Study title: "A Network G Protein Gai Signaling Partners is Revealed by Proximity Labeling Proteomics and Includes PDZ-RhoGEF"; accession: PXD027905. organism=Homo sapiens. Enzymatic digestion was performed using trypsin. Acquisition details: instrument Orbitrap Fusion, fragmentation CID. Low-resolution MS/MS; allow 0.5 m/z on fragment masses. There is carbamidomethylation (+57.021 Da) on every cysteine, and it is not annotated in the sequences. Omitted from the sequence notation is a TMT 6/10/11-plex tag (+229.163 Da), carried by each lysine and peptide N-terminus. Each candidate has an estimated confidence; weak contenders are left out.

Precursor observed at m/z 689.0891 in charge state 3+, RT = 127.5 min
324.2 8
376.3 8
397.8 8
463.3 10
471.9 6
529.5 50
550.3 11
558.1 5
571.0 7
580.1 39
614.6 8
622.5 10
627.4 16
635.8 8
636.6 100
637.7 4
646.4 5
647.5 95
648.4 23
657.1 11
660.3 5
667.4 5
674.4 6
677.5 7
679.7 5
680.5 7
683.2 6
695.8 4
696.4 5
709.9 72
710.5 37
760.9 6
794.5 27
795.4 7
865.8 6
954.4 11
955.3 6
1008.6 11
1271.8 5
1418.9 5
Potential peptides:
1. KLLEDTLFPSSK, 99%
Modified residues: only the fixed ones | Elemental formula: C87[13C]12H164N17[15N]3O26 | Calculated mass: 2064.2439 Da | Error: +0.7 ppm | Bond coverage: 8 of 11 | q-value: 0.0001 | Protein's organism: Homo sapiens
Peak labels:
376.3 y1
463.3 y2
550.3 y3
647.5 y4
324.2 y4²⁺
794.5 y5
397.8 y5²⁺
1008.6 y7
471.9 b4²⁺
529.5 b5²⁺
580.1 b6²⁺
1271.8 b7
636.6 b7²⁺
1418.9 b8
709.9 b8²⁺
674.4 y10-H2O²⁺
571.0 b6-H2O²⁺
648.4 y4+i
795.4 y5+i